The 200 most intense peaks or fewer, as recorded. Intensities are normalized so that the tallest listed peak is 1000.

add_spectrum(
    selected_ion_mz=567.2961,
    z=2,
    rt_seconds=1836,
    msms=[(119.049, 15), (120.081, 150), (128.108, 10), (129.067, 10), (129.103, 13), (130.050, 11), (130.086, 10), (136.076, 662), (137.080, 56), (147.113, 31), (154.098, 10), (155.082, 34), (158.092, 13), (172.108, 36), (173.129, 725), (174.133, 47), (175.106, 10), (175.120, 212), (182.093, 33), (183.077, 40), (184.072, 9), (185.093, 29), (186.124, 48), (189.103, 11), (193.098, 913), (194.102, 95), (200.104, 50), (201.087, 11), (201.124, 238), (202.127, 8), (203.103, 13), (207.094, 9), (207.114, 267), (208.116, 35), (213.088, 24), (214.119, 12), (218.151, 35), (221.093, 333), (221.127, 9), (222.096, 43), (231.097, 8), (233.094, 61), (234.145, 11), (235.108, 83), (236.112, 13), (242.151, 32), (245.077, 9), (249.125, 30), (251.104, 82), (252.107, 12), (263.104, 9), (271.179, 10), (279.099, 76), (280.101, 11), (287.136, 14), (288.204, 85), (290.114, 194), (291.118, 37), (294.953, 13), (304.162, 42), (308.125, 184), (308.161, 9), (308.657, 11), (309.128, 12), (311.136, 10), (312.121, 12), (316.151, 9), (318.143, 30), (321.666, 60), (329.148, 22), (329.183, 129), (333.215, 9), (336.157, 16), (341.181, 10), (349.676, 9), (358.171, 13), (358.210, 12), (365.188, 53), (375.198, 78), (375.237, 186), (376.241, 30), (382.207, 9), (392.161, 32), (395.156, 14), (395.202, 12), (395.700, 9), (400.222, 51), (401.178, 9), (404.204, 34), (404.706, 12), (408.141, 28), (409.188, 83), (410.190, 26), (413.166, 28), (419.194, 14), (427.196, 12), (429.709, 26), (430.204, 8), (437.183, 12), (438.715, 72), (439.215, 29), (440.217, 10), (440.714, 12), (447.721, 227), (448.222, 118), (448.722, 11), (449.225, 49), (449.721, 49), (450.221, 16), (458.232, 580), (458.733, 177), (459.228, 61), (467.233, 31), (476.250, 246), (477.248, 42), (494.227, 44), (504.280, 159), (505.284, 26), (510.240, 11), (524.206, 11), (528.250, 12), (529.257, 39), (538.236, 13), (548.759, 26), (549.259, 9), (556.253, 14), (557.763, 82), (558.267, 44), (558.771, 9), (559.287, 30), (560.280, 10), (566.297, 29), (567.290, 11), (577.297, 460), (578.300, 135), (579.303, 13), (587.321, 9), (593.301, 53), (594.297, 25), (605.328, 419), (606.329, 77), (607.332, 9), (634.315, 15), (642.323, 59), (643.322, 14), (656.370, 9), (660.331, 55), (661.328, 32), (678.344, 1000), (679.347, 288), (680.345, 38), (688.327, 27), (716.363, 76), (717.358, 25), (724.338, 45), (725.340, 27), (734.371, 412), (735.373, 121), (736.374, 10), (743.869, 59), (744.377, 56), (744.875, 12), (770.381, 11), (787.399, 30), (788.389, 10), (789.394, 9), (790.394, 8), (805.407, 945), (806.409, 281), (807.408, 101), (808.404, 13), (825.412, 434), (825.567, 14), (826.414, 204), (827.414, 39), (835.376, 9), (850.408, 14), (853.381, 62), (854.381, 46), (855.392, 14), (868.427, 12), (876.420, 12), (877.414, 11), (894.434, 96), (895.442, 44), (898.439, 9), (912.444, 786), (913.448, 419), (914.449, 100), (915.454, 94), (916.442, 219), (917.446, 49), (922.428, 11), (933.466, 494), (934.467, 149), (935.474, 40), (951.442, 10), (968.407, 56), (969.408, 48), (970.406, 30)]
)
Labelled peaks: y1 +R at 175.120, y2 +L at 288.204, y3 +S at 375.237, y4 +E at 504.280, y5 +T at 605.328, y6 +E at 734.371, y7 +A at 805.407, y8 +Q at 933.466, y8^2 at 467.233, b2 +SL at 201.124, b3 +Q at 329.183, b4 +A at 400.222, y1-17 at 158.092, y2-17 at 271.179, y3-17 at 358.210, y5-18 at 587.321, y6-18 at 716.363, y7-18 at 787.399, y7-17 at 788.389, y8-17 at 916.442, y8-18^2 at 458.232, b4-18 at 382.207, a2 at 173.129, internal-QAE-18 at 311.136, internal-QAE at 329.148, a2 iso1 at 174.133, b2 iso1 at 202.127, y3 iso1 at 376.241, y8-18^2 iso1 at 458.733, y4 iso1 at 505.284, y5 iso1 at 606.329, y5 iso2 at 607.332, y6 iso1 at 735.373, y6 iso2 at 736.374, y7-17 iso1 at 789.394, y7-17 iso2 at 790.394, y7 iso1 at 806.409, y7 iso2 at 807.408, y7 iso3 at 808.404, y8-17 iso1 at 917.446, y8 iso1 at 934.467, y8 iso2 at 935.474
Sequence: SLQAETESLR (confidence 99%)
Mods: none
Mass error: +4.6 ppm
Bonds covered: 8 of 9
Protein match: Phakinin (BFSP2, Q13515)
Residues: 330-339

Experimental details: This sample is of Homo sapiens origin. Fragmentation mode: HCD.